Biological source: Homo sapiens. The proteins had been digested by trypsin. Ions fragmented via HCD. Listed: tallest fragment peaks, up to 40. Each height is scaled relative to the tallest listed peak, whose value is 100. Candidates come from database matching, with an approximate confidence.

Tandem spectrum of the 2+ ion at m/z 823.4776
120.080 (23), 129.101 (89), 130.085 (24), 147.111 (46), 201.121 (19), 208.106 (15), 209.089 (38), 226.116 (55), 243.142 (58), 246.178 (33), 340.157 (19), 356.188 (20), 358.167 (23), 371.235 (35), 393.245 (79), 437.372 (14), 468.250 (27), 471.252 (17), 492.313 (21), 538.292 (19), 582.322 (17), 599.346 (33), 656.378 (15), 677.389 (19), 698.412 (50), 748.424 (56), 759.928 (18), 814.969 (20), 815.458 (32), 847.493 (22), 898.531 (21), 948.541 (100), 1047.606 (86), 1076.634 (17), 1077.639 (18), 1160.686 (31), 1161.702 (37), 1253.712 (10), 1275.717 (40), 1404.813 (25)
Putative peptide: KNKDIVTVANAVFVK
Est. probability: 0.98
Other possibilities: -
Modifications: none
Elemental formula: C75H128N20O21
Monoisotopic mass: 1644.9563 Da
Precursor error: -9.5 ppm
Intensity explained: 80%
Organism: Homo sapiens
Observed mass: 1644.941 Da
Residues whose order the peaks leave open: K1-N2, N10-A11
Peak labels:
y9 948.541
y1-H2O 129.101
y10 1047.606
y3 393.245
b2 243.142
y7 748.424
b2-NH3 226.116
b6 698.412
y1 147.111
y12 1275.717
b3 371.235
b5 599.346
y2 246.178
y11 1160.686
b4-H2O 468.250
y1-NH3 130.085
int. NKD 358.167
imm. F 120.080
y8 847.493
y4 492.313
b8 898.531
parent-NH3++ 814.969
int. VANA 356.188
y6 677.389
int. VT 201.121
int. NKDI 471.252
b5-NH3 582.322
b12 1253.712